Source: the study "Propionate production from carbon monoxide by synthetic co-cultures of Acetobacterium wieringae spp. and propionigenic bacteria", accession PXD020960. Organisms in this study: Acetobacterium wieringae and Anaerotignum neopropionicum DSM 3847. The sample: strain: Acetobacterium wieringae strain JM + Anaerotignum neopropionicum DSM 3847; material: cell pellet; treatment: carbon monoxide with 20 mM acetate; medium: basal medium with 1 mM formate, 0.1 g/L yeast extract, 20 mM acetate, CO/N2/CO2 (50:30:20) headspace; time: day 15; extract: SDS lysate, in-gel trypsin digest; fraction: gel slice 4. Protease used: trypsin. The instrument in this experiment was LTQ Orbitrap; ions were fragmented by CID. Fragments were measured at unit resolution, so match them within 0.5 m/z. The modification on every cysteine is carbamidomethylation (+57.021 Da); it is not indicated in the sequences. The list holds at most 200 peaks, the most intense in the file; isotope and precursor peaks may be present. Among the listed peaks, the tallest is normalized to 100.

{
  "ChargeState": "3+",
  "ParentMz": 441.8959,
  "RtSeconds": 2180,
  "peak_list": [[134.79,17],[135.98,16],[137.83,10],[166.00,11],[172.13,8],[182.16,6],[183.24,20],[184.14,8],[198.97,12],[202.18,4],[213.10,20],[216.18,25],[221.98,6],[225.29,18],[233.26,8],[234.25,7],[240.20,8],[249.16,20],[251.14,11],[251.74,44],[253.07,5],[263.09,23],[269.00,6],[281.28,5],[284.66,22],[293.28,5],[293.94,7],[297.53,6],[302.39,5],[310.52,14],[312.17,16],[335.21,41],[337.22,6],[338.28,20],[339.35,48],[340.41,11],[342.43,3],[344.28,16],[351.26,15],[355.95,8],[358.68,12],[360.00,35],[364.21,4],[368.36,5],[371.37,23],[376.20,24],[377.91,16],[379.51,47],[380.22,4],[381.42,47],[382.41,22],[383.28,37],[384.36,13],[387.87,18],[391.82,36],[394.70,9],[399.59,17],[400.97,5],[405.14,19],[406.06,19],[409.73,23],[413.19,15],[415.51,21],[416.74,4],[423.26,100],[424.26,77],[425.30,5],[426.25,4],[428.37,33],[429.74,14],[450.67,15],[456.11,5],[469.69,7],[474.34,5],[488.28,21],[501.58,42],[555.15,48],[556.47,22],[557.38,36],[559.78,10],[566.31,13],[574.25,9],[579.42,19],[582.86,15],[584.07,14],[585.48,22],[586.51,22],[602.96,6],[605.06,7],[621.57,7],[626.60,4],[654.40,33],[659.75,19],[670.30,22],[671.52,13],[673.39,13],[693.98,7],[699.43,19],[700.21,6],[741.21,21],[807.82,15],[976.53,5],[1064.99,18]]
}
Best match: SQIVEIANM(ox)FR 90%
Modified residues: oxidation on M9 | Chemical formula: C57H94N16O18S | Monoisotopic mass: 1322.6653 Da | Error: +0.5 ppm | Intensity explained: 14% | Cleavages seen: 5 of 10 | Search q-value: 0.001 | Precursor neutral mass: 1322.666 Da | Order taken from the database: S1-Q2, I3-E5, N8-M9, F10-R11
Peak assignments:
- y9²⁺, 555.15
- b9²⁺, 501.58
- b5, 557.38
- y5, 654.40
- b4 or b8²⁺, 428.37
- b2, 216.18
- b7²⁺, 371.37
- y4-NH3 or b10-H2O²⁺, 566.31